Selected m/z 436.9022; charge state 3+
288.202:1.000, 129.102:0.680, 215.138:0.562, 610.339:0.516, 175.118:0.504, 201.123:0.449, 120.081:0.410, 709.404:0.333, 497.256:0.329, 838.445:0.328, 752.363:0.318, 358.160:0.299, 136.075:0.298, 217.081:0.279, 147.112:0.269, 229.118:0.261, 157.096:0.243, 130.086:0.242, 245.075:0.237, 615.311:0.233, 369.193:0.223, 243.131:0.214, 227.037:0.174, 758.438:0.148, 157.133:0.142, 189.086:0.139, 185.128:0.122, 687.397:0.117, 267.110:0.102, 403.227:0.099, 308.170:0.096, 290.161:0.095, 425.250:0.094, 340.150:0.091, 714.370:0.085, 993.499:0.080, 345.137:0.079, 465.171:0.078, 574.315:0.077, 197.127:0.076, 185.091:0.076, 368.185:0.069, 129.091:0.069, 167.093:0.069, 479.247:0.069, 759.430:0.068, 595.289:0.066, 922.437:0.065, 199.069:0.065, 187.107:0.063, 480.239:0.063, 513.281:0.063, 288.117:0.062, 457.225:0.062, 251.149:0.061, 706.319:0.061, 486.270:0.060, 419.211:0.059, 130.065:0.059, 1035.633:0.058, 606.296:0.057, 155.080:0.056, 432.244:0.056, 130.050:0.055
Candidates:
* LEDLEVIQH(+57.02)R - fairly confident
Calculated mass: 1307.6834 Da; Error: +1.1 ppm; Bond coverage: 8 of 9; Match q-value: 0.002; Protein match: Spectrin beta chain, non-erythrocytic 1 (SPTBN1, Q01082); Position in protein: 881-890; Protein's organism: Homo sapiens; Order not shown by the fragments: L1-E2
Annotation:
215.138: a2
610.339: y4
175.118: y1
709.404: y5
497.256: y3
838.445: y6
358.160: b3
369.193: y2
243.131: b2
340.150: b3-H2O
479.247: y3-H2O
480.239: y3-NH3
457.225: int DLEV

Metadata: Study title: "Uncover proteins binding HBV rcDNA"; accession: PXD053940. Taxonomy: Homo sapiens. The sample: strain: HepG2-NTCP-K7; material: cell extract; time: 5 min; extract: streptavidin bead pull-down, urea elution. Cleavage enzyme: trypsin. Instrument: Orbitrap Exploris 480, HCD.